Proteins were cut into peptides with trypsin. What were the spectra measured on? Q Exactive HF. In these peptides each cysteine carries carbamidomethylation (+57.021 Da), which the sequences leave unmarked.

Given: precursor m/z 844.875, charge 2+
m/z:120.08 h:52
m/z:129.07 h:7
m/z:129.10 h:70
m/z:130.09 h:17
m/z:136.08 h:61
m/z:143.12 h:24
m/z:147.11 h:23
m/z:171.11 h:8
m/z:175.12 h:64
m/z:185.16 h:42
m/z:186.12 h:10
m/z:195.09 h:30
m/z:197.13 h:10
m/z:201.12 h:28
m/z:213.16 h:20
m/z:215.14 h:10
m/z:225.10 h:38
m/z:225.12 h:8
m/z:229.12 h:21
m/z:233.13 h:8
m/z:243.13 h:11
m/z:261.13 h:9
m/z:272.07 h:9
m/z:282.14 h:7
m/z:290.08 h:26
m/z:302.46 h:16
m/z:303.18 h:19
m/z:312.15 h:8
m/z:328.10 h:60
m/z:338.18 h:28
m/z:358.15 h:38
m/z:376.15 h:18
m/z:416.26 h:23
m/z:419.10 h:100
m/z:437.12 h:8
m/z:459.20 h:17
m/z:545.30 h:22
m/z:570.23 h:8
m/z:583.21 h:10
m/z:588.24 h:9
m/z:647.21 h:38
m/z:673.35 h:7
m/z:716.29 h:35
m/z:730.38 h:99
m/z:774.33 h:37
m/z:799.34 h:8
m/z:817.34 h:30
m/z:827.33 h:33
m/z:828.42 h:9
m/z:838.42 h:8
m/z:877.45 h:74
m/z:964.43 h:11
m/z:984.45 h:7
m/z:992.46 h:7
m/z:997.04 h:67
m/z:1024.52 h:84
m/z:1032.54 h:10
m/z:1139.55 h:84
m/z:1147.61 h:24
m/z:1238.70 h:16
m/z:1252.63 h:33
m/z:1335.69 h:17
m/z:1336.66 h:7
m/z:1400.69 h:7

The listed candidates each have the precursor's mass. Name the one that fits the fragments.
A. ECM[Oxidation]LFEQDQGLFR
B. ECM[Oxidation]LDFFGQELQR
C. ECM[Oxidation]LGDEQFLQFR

Select B (ECM[Oxidation]LDFFGQELQR). The b and y ions that match come to 6 for A, 11 for B and 5 for C.

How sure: firm, 99%
Peak identities: 120.08 -> imm. F, 175.12 -> y1, 201.12 -> internal-LD-CO, 215.14 -> internal-EL-CO, 225.12 -> internal-EL-H2O, 229.12 -> internal-LD, 233.13 -> internal-M[Oxidation]L-CO, 243.13 -> internal-EL, 261.13 -> internal-M[Oxidation]L, 272.07 -> b2-H2O, 290.08 -> b2, 303.18 -> y2, 376.15 -> internal-M[Oxidation]LD, 416.26 -> y3, 419.10 -> b3-H2O, 437.12 -> b3, 545.30 -> y4, 647.21 -> b5-H2O, 730.38 -> y6, 877.45 -> y7, 1024.52 -> y8, 1139.55 -> y9, 1252.63 -> y10